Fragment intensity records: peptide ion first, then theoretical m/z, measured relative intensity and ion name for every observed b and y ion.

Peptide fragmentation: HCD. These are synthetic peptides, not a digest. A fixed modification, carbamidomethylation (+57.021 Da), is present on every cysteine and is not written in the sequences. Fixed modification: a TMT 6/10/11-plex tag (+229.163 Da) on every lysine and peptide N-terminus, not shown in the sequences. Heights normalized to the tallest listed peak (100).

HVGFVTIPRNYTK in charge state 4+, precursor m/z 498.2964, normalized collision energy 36
mass=184.118; abundance=5; ion=b(1)++,
mass=233.652; abundance=5; ion=b(2)++,
mass=262.163; abundance=25; ion=b(3)++,
mass=335.697; abundance=10; ion=b(4)++,
mass=367.229; abundance=57; ion=b(1),
mass=376.276; abundance=15; ion=y(1),
mass=385.232; abundance=2; ion=b(5)++,
mass=435.755; abundance=2; ion=b(6)++,
mass=455.769; abundance=2; ion=y(5)++,
mass=466.298; abundance=12; ion=b(2),
mass=477.323; abundance=8; ion=y(2),
mass=504.295; abundance=61; ion=y(6)++,
mass=523.319; abundance=46; ion=b(3),
mass=560.837; abundance=19; ion=y(7)++,
mass=611.361; abundance=100; ion=y(8)++,
mass=640.387; abundance=4; ion=y(3),
mass=660.896; abundance=33; ion=y(9)++,
mass=670.387; abundance=30; ion=b(4),
mass=734.430; abundance=11; ion=y(10)++,
mass=754.430; abundance=8; ion=y(4),
mass=762.940; abundance=15; ion=y(11)++,
mass=769.456; abundance=3; ion=b(5),
mass=870.503; abundance=2; ion=b(6),
mass=1007.584; abundance=3; ion=y(6)

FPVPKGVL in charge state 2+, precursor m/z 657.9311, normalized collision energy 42
mass=231.170; abundance=6; ion=y(2),
mass=371.755; abundance=1; ion=y(5)++,
mass=377.239; abundance=60; ion=b(1),
mass=474.291; abundance=15; ion=b(2),
mass=514.339; abundance=5; ion=b(5)++,
mass=542.850; abundance=7; ion=b(6)++,
mass=573.360; abundance=24; ion=b(3),
mass=592.384; abundance=4; ion=b(7)++,
mass=645.450; abundance=7; ion=y(4),
mass=742.502; abundance=100; ion=y(5),
mass=841.571; abundance=5; ion=y(6),
mass=938.624; abundance=26; ion=y(7)

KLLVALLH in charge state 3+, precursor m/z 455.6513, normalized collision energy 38
mass=156.077; abundance=83; ion=y(1),
mass=269.161; abundance=7; ion=y(2),
mass=294.218; abundance=4; ion=b(1)++,
mass=350.760; abundance=11; ion=b(2)++,
mass=407.302; abundance=41; ion=b(3)++,
mass=456.836; abundance=64; ion=b(4)++,
mass=492.355; abundance=100; ion=b(5)++,
mass=548.897; abundance=17; ion=b(6)++,
mass=587.428; abundance=1; ion=b(1),
mass=605.439; abundance=1; ion=b(7)++,
mass=700.512; abundance=1; ion=b(2),
mass=813.596; abundance=2; ion=b(3),
mass=912.665; abundance=2; ion=b(4),
mass=983.702; abundance=4; ion=b(5)

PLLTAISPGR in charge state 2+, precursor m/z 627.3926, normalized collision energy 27
mass=175.119; abundance=63; ion=y(1),
mass=329.193; abundance=51; ion=y(3),
mass=416.225; abundance=38; ion=y(4),
mass=440.307; abundance=79; ion=b(2),
mass=529.309; abundance=34; ion=y(5),
mass=553.391; abundance=93; ion=b(3),
mass=600.346; abundance=43; ion=y(6),
mass=654.439; abundance=55; ion=b(4),
mass=701.394; abundance=95; ion=y(7),
mass=725.476; abundance=34; ion=b(5),
mass=814.478; abundance=45; ion=y(8),
mass=838.560; abundance=63; ion=b(6),
mass=925.592; abundance=100; ion=b(7),
mass=927.562; abundance=28; ion=y(9),
mass=1079.666; abundance=16; ion=b(9)

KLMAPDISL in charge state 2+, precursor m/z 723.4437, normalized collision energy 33
mass=132.102; abundance=1; ion=y(1),
mass=219.134; abundance=5; ion=y(2),
mass=451.799; abundance=18; ion=b(4)++,
mass=500.325; abundance=1; ion=b(5)++,
mass=544.298; abundance=5; ion=y(5),
mass=557.838; abundance=100; ion=b(6)++,
mass=587.428; abundance=2; ion=b(1),
mass=614.380; abundance=28; ion=b(7)++,
mass=615.335; abundance=1; ion=y(6),
mass=657.896; abundance=21; ion=b(8)++,
mass=700.512; abundance=2; ion=b(2),
mass=831.553; abundance=4; ion=b(3),
mass=902.590; abundance=6; ion=b(4),
mass=1114.669; abundance=3; ion=b(6)

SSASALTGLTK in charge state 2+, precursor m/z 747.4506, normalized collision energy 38
mass=317.202; abundance=44; ion=b(1),
mass=376.276; abundance=100; ion=y(1),
mass=404.234; abundance=50; ion=b(2),
mass=475.271; abundance=54; ion=b(3),
mass=477.323; abundance=63; ion=y(2),
mass=562.303; abundance=75; ion=b(4),
mass=590.407; abundance=12; ion=y(3),
mass=633.341; abundance=96; ion=b(5),
mass=647.429; abundance=64; ion=y(4),
mass=746.425; abundance=70; ion=b(6),
mass=748.477; abundance=67; ion=y(5),
mass=847.472; abundance=35; ion=b(7),
mass=861.561; abundance=45; ion=y(6),
mass=904.494; abundance=44; ion=b(8),
mass=932.598; abundance=26; ion=y(7),
mass=1017.578; abundance=36; ion=b(9),
mass=1019.630; abundance=29; ion=y(8),
mass=1118.625; abundance=16; ion=b(10),
mass=1177.699; abundance=22; ion=y(10)

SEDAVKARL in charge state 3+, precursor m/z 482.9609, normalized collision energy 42
mass=132.102; abundance=3; ion=y(1),
mass=288.203; abundance=3; ion=y(2),
mass=317.202; abundance=10; ion=b(1),
mass=359.240; abundance=6; ion=y(3),
mass=443.805; abundance=39; ion=y(6)++,
mass=446.245; abundance=21; ion=b(2),
mass=501.319; abundance=5; ion=y(7)++,
mass=544.821; abundance=38; ion=b(6)++,
mass=561.272; abundance=100; ion=b(3),
mass=565.840; abundance=5; ion=y(8)++,
mass=580.340; abundance=21; ion=b(7)++,
mass=632.309; abundance=46; ion=b(4),
mass=716.498; abundance=2; ion=y(4),
mass=731.377; abundance=11; ion=b(5)

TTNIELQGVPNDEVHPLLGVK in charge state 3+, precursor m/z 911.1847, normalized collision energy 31
mass=376.276; abundance=17; ion=y(1),
mass=428.297; abundance=9; ion=y(6)++,
mass=496.826; abundance=13; ion=y(7)++,
mass=532.366; abundance=22; ion=y(3),
mass=546.308; abundance=4; ion=b(3),
mass=645.450; abundance=13; ion=y(4),
mass=659.393; abundance=9; ion=b(4),
mass=758.534; abundance=9; ion=y(5),
mass=773.943; abundance=26; ion=y(12)++,
mass=788.435; abundance=22; ion=b(5),
mass=851.988; abundance=4; ion=y(14)++,
mass=855.586; abundance=100; ion=y(6),
mass=901.519; abundance=17; ion=b(6),
mass=938.984; abundance=17; ion=b(15)++,
mass=992.645; abundance=13; ion=y(7),
mass=1029.578; abundance=13; ion=b(7),
mass=1086.599; abundance=22; ion=b(8),
mass=1185.668; abundance=57; ion=b(9),
mass=1546.879; abundance=9; ion=y(12),
mass=1739.901; abundance=4; ion=b(14)

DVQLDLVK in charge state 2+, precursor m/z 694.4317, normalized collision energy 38
mass=345.197; abundance=100; ion=b(1),
mass=376.276; abundance=86; ion=y(1),
mass=444.266; abundance=43; ion=b(2),
mass=475.344; abundance=32; ion=y(2),
mass=572.324; abundance=58; ion=b(3),
mass=588.428; abundance=63; ion=y(3),
mass=685.408; abundance=25; ion=b(4),
mass=703.455; abundance=28; ion=y(4),
mass=800.435; abundance=84; ion=b(5),
mass=816.539; abundance=18; ion=y(5),
mass=913.519; abundance=28; ion=b(6),
mass=944.598; abundance=10; ion=y(6),
mass=1012.588; abundance=15; ion=b(7),
mass=1043.666; abundance=9; ion=y(7)

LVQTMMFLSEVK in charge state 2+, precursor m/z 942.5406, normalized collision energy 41
mass=343.254; abundance=100; ion=b(1),
mass=376.276; abundance=59; ion=y(1),
mass=442.323; abundance=54; ion=b(2),
mass=475.344; abundance=33; ion=y(2),
mass=570.381; abundance=46; ion=b(3),
mass=604.387; abundance=10; ion=y(3),
mass=671.429; abundance=37; ion=b(4),
mass=691.419; abundance=24; ion=y(4),
mass=802.469; abundance=35; ion=b(5),
mass=804.503; abundance=13; ion=y(5),
mass=933.510; abundance=30; ion=b(6),
mass=951.571; abundance=11; ion=y(6),
mass=1080.578; abundance=17; ion=b(7),
mass=1082.612; abundance=10; ion=y(7),
mass=1193.662; abundance=5; ion=b(8),
mass=1213.652; abundance=5; ion=y(8),
mass=1280.694; abundance=3; ion=b(9),
mass=1314.700; abundance=4; ion=y(9),
mass=1409.737; abundance=2; ion=b(10),
mass=1442.758; abundance=2; ion=y(10),
mass=1541.827; abundance=1; ion=y(11)

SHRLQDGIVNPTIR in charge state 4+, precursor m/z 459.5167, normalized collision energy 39
mass=175.119; abundance=15; ion=y(1),
mass=243.655; abundance=11; ion=y(4)++,
mass=288.203; abundance=7; ion=y(2),
mass=305.685; abundance=4; ion=b(3)++,
mass=317.202; abundance=1; ion=b(1),
mass=322.849; abundance=2; ion=b(6)+++,
mass=341.856; abundance=3; ion=b(7)+++,
mass=362.227; abundance=3; ion=b(4)++,
mass=389.251; abundance=15; ion=y(3),
mass=426.256; abundance=5; ion=b(5)++,
mass=435.264; abundance=3; ion=y(8)++,
mass=454.261; abundance=2; ion=b(2),
mass=483.770; abundance=53; ion=b(6)++,
mass=486.303; abundance=46; ion=y(4),
mass=512.280; abundance=100; ion=b(7)++,
mass=568.822; abundance=38; ion=b(8)++,
mass=600.346; abundance=11; ion=y(5),
mass=618.357; abundance=7; ion=b(9)++,
mass=675.378; abundance=5; ion=b(10)++,
mass=699.415; abundance=2; ion=y(6),
mass=966.532; abundance=1; ion=b(6),
mass=1023.553; abundance=4; ion=b(7),
mass=1136.637; abundance=1; ion=b(8)

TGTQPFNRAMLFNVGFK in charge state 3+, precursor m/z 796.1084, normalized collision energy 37
mass=331.218; abundance=28; ion=b(1),
mass=376.276; abundance=72; ion=y(1),
mass=388.239; abundance=10; ion=b(2),
mass=489.287; abundance=24; ion=b(3),
mass=523.344; abundance=20; ion=y(2),
mass=566.309; abundance=23; ion=b(8)++,
mass=580.366; abundance=100; ion=y(3),
mass=601.828; abundance=7; ion=b(9)++,
mass=617.346; abundance=90; ion=b(4),
mass=667.348; abundance=15; ion=b(10)++,
mass=679.434; abundance=32; ion=y(4),
mass=706.408; abundance=8; ion=y(10)++,
mass=723.890; abundance=14; ion=b(11)++,
mass=763.429; abundance=7; ion=y(11)++,
mass=793.477; abundance=37; ion=y(5),
mass=797.424; abundance=18; ion=b(12)++,
mass=854.446; abundance=38; ion=b(13)++,
mass=861.467; abundance=16; ion=b(6),
mass=885.490; abundance=26; ion=y(13)++,
mass=903.980; abundance=14; ion=b(14)++,
mass=932.490; abundance=18; ion=b(15)++,
mass=940.545; abundance=26; ion=y(6),
mass=975.510; abundance=7; ion=b(7),
mass=1006.025; abundance=6; ion=b(16)++,
mass=1028.554; abundance=17; ion=y(16)++,
mass=1053.629; abundance=10; ion=y(7),
mass=1184.670; abundance=6; ion=y(8),
mass=1255.707; abundance=4; ion=y(9)

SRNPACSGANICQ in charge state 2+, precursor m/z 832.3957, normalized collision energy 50
mass=147.076; abundance=83; ion=y(1),
mass=307.107; abundance=58; ion=y(2),
mass=317.202; abundance=54; ion=b(1),
mass=458.237; abundance=58; ion=b(6)++,
mass=473.303; abundance=71; ion=b(2),
mass=501.753; abundance=62; ion=b(7)++,
mass=530.264; abundance=100; ion=b(8)++,
mass=565.782; abundance=21; ion=b(9)++,
mass=587.346; abundance=42; ion=b(3),
mass=622.804; abundance=21; ion=b(10)++,
mass=684.399; abundance=12; ion=b(4),
mass=755.436; abundance=25; ion=b(5),
mass=1002.499; abundance=8; ion=b(7),
mass=1059.520; abundance=33; ion=b(8),
mass=1130.557; abundance=8; ion=b(9),
mass=1244.600; abundance=12; ion=b(10)